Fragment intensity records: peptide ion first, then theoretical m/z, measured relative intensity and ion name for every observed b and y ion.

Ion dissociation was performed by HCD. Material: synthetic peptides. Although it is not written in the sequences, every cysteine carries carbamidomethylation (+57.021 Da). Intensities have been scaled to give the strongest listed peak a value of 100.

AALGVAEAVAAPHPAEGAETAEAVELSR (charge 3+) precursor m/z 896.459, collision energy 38
{143.081, 24} b_2; {175.119, 17} y_1; {256.166, 17} b_3; {262.151, 6} y_2; {313.187, 68} b_4;
{375.235, 21} y_3; {412.255, 15} b_5; {483.293, 5} b_6; {504.278, 12} y_4; {603.346, 6} y_5;
{612.335, 5} b_7; {674.383, 22} y_6; {683.372, 4} b_8; {765.376, 15} y_15 2+; {803.426, 9} y_7;
{833.905, 9} y_16 2+; {874.463, 11} y_8; {882.432, 12} y_17 2+; {917.950, 5} y_18 2+; {953.469, 6} y_19 2+;
{975.511, 16} y_9; {1003.003, 3} y_20 2+; {1038.521, 5} y_21 2+; {1103.043, 2} y_22 2+; {1104.553, 9} y_10;
{1138.561, 6} y_23 2+; {1175.590, 6} y_11; {1216.606, 2} y_25 2+; {1232.612, 24} y_12; {1361.654, 13} y_13;
{1432.691, 14} y_14; {1529.744, 100} y_15; {1666.803, 7} y_16; {1763.856, 19} y_17; {1834.893, 2} y_18;
{1905.930, 2} y_19

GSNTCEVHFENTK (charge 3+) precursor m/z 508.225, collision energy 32
{145.061, 58} b_2; {147.113, 46} y_1; {248.160, 25} y_2; {362.203, 33} y_3; {388.190, 44} y_6 2+;
{437.725, 43} y_7 2+; {491.246, 30} y_4; {502.246, 33} y_8 2+; {582.261, 97} y_9 2+; {632.785, 98} y_10 2+;
{638.314, 100} y_5; {689.806, 36} y_11 2+; {775.373, 94} y_6; {874.442, 53} y_7; {1003.484, 32} y_8;
{1163.515, 15} y_9

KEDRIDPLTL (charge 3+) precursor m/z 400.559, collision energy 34
{132.102, 100} y_1; {233.150, 32} y_2; {258.145, 1} b_2; {265.140, 2} b_4 2+; {321.682, 6} b_5 2+;
{379.196, 71} b_6 2+; {427.722, 48} b_7 2+; {484.264, 19} b_8 2+; {529.273, 4} b_4; {534.788, 2} b_9 2+;
{558.313, 1} y_5; {642.357, 6} b_5; {757.384, 34} b_6; {854.437, 9} b_7; {967.521, 5} b_8

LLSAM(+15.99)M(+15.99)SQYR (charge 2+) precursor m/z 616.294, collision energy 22
{175.119, 5} y_1; {227.175, 33} b_2; {314.207, 7} b_3; {338.182, 7} y_2; {385.245, 2} b_4;
{424.175, 9} y_6 2+; {459.694, 6} y_7 2+; {466.241, 2} y_3; {503.210, 100} y_8 2+; {532.280, 3} b_5;
{553.273, 7} y_4; {559.752, 22} y_9 2+; {679.315, 2} b_6; {700.308, 9} y_5; {766.347, 1} b_7;
{847.344, 15} y_6; {894.406, 3} b_8; {918.381, 12} y_7; {1005.413, 73} y_8; {1057.469, 2} b_9;
{1118.497, 2} y_9

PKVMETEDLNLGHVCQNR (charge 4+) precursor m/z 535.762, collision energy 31
{175.119, 9} y_1; {226.155, 17} b_2; {289.162, 4} y_2; {293.157, 4} b_5 2+; {325.223, 10} b_3;
{338.663, 2} y_5 2+; {343.681, 12} b_6 2+; {407.193, 23} y_6 2+; {408.202, 9} b_7 2+; {417.220, 7} y_3;
{435.704, 44} y_7 2+; {456.264, 9} b_4; {465.715, 31} b_8 2+; {492.246, 46} y_8 2+; {549.267, 99} y_9 2+;
{577.251, 32} y_4; {585.307, 14} b_5; {605.809, 50} y_10 2+; {663.323, 100} y_11 2+; {664.332, 24} b_12 2+;
{676.320, 32} y_5; {686.354, 15} b_6; {727.844, 29} y_12 2+; {778.368, 10} y_13 2+; {813.378, 12} y_6;
{815.397, 6} b_7; {870.400, 31} y_7; {930.424, 19} b_8; {983.484, 4} y_8; {1097.527, 3} y_9

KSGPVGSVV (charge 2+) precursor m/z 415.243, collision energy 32
{118.086, 100} y_1; {216.134, 6} b_2; {217.155, 14} y_2; {370.208, 10} b_4; {469.277, 19} b_5;
{526.298, 31} b_6; {613.330, 67} b_7; {712.399, 37} b_8

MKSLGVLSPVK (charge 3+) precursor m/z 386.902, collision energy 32
{147.113, 52} y_1; {172.121, 11} y_3 2+; {215.637, 4} y_4 2+; {246.181, 22} y_2; {259.144, 2} b_5 2+;
{260.143, 10} b_2; {343.234, 100} y_3; {347.175, 3} b_3; {430.266, 93} y_4; {460.259, 4} b_4;
{517.280, 18} b_5; {543.350, 42} y_5; {616.349, 24} b_6; {642.419, 5} y_6; {699.440, 7} y_7;
{729.433, 2} b_7; {816.465, 2} b_8; {899.556, 3} y_9

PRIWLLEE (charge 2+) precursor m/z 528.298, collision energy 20
{148.060, 46} y_1; {254.161, 5} b_2; {277.103, 41} y_2; {333.708, 5} b_5 2+; {367.245, 4} b_3;
{390.187, 17} y_3; {390.250, 16} b_6 2+; {454.771, 72} b_7 2+; {503.271, 7} y_4; {553.325, 13} b_4;
{666.409, 44} b_5; {689.350, 2} y_5; {779.493, 100} b_6; {802.435, 3} y_6; {908.535, 56} b_7

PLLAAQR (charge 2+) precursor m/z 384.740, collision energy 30
{175.119, 13} y_1; {211.144, 40} b_2; {324.228, 4} b_3; {374.215, 11} y_3; {395.265, 2} b_4;
{445.252, 46} y_4; {558.336, 100} y_5; {671.420, 41} y_6

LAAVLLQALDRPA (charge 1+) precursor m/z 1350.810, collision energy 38
{185.128, 29} b_2; {187.108, 23} y_2; {256.166, 67} b_3; {343.209, 100} y_3; {355.234, 87} b_4;
{458.236, 4} y_4; {468.318, 52} b_5; {571.320, 6} y_5; {581.402, 14} b_6; {642.357, 8} y_6;
{709.461, 7} b_7; {770.416, 4} y_7; {780.498, 9} b_8; {883.500, 3} y_8; {893.582, 1} b_9;
{996.584, 2} y_9; {1008.609, 2} b_10; {1095.652, 1} y_10; {1164.710, 14} b_11; {1261.763, 1} b_12

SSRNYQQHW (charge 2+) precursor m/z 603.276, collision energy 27
{175.071, 1} b_2; {205.097, 7} y_1; {331.172, 3} b_3; {342.156, 46} y_2; {368.672, 3} b_6 2+;
{432.702, 6} b_7 2+; {445.215, 2} b_4; {470.215, 7} y_3; {501.231, 83} b_8 2+; {516.244, 1} y_7 2+;
{559.760, 2} y_8 2+; {598.273, 3} y_4; {608.279, 8} b_5; {736.337, 27} b_6; {761.337, 3} y_5;
{864.396, 100} b_7; {875.379, 3} y_6; {1001.455, 20} b_8

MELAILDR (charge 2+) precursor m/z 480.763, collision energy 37
{175.119, 71} y_1; {261.090, 79} b_2; {290.146, 11} y_2; {374.174, 13} b_3; {403.230, 32} y_3;
{445.212, 2} b_4; {516.314, 45} y_4; {587.351, 82} y_5; {700.435, 100} y_6; {829.478, 34} y_7

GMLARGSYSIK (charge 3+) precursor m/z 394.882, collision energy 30
{147.113, 45} y_1; {189.069, 13} b_2; {260.197, 10} y_2; {347.229, 4} y_3; {405.727, 1} y_7 2+;
{441.246, 36} y_8 2+; {497.788, 100} y_9 2+; {529.292, 1} b_5; {563.308, 4} y_10 2+; {654.346, 4} y_6;
{836.408, 4} b_8